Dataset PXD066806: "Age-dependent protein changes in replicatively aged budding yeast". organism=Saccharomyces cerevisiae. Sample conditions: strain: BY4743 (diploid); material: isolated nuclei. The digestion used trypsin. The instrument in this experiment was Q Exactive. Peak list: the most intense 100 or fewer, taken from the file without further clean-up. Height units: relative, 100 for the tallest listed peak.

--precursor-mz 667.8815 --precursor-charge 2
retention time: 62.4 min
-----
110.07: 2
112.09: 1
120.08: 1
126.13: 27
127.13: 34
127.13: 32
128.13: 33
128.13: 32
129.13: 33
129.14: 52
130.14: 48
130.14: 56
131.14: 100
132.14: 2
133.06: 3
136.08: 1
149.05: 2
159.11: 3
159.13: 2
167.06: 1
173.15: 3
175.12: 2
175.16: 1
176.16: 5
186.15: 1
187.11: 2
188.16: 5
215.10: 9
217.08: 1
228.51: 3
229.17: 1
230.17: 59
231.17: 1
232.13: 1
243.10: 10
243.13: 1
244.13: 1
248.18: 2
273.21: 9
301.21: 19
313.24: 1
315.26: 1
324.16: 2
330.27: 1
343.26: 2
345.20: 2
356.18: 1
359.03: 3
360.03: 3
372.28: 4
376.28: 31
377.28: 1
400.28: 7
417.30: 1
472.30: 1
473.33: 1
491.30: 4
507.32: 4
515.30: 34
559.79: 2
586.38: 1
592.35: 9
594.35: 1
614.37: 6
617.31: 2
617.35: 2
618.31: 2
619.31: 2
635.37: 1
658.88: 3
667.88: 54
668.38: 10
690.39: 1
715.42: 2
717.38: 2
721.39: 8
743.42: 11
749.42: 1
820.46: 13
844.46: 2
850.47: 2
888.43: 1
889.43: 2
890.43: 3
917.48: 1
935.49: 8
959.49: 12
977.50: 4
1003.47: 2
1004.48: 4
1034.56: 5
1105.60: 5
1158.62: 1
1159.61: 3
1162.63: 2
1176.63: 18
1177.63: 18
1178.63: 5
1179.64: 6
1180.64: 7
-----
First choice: [+229.1629]-AVDVETDK[+229.1629] [secure]
Elemental formula: C52[13C]8H101N11[15N]2O20
Backbone bonds with an ion: 7 of 7
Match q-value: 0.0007
Peptide ends: one end was not made by the enzyme
Fragment matches:
- 126.13: tag reporter
- 127.13: tag reporter
- 127.13: tag reporter
- 128.13: tag reporter
- 128.13: tag reporter
- 129.13: tag reporter
- 129.14: tag reporter
- 130.14: tag reporter
- 130.14: tag reporter
- 131.14: tag reporter
- 132.14: tag reporter iso1
- 187.11: int VD-CO
- 215.10: int VD
- 217.08: int TD
- 230.17: intact tag
- 231.17: intact tag iso1
- 273.21: a1
- 301.21: b1
- 372.28: a2
- 376.28: y1
- 377.28: y1 iso1
- 400.28: b2
- 491.30: y2
- 515.30: b3
- 586.38: a4
- 592.35: y3
- 614.37: b4
- 658.88: prec-H2O^2+
- 667.88: prec^2+
- 668.38: prec^2+ iso1
- 715.42: a5
- 721.39: y4
- 743.42: b5
- 820.46: y5
- 844.46: b6
- 917.48: y6-H2O
- 935.49: y6
- 959.49: b7
- 1034.56: y7